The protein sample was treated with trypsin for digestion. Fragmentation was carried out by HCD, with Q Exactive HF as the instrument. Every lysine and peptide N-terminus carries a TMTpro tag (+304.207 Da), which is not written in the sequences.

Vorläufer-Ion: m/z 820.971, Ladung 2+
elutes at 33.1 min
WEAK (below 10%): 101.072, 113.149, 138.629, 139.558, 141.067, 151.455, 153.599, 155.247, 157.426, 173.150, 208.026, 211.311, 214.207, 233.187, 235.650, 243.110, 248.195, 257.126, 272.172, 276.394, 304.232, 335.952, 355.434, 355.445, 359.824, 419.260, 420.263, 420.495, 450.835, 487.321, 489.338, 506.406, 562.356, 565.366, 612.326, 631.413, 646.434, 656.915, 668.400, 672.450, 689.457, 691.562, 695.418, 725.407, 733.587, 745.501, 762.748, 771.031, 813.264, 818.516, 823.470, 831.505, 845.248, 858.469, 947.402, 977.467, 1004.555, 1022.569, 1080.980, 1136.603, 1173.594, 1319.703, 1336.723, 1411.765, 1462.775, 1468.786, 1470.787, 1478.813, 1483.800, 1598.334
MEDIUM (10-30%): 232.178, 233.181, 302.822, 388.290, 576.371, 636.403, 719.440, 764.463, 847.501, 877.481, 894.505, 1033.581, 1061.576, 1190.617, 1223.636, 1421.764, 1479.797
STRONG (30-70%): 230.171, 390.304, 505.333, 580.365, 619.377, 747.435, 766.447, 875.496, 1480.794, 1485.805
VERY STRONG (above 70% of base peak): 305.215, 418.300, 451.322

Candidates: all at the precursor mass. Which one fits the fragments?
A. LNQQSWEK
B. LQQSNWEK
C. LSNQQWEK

LSNQQWEK, candidate C. Matched b and y fragment ions: 9 for A, 9 for B and 15 for C.

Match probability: 0.99
Assigned peaks: b1 = 418.300; y1 = 451.322; tag ion = 305.215; y3 = 766.447; b5 = 875.496; b4 = 747.435; y2 = 580.365; a1 = 390.304; b3 = 619.377; b2 = 505.333; y7 = 1223.636; b7 = 1190.617; y4 = 894.505; b6 = 1061.576; a5 = 847.501; a6 = 1033.581; a4 = 719.440; y4-NH3 = 877.481; y6 = 1136.603; y5 = 1022.569; immonium Q = 101.072; int. QQ = 257.126; y2-H2O = 562.356; b5-NH3 = 858.469; b7-NH3 = 1173.594; b2-H2O = 487.321; int. NQ = 243.110; y5-H2O = 1004.555; y7++ = 612.326